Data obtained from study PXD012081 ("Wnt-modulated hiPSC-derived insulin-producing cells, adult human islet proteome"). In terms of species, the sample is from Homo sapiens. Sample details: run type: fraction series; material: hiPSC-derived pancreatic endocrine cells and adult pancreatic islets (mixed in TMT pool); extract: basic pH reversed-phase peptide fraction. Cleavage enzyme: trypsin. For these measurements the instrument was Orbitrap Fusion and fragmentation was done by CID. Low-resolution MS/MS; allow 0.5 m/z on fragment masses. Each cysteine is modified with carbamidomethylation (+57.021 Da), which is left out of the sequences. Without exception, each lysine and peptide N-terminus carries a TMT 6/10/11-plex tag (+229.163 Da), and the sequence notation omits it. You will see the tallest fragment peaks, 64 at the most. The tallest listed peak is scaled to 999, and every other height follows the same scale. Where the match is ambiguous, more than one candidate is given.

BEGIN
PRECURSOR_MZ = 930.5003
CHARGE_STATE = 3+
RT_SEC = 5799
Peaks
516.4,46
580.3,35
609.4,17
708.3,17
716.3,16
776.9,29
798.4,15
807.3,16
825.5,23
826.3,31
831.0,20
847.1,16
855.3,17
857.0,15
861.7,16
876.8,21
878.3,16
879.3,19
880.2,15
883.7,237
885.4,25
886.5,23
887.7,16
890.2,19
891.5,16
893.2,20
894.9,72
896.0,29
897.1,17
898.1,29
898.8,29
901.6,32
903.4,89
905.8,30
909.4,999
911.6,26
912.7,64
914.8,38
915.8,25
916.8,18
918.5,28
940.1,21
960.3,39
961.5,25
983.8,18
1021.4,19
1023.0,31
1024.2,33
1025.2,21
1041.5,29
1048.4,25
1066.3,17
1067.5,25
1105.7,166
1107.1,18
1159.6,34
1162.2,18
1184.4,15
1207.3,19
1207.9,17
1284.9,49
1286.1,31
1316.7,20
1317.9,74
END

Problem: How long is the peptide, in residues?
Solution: It has 18 residues.

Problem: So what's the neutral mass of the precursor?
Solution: The expression (m/z − 1.00728) × 3 evaluates to 2788.479 Da.

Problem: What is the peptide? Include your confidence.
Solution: LEHVVEEEKVDISEDGM[Oxidation]K
Reliability: 0.99
Competing matches: none

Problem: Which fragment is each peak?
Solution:
  580.3 y3
  883.7 b11²⁺
  911.6 y6
  940.1 b12²⁺
  1041.5 y14²⁺
  1105.7 b15²⁺
  1159.6 y16²⁺

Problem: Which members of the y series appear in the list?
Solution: y3, y6, y14 and y16.

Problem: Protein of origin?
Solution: Replication factor C subunit 5 (RFC5, P40937), residues 186 to 203.

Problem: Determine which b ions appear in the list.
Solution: b11, b12 and b15.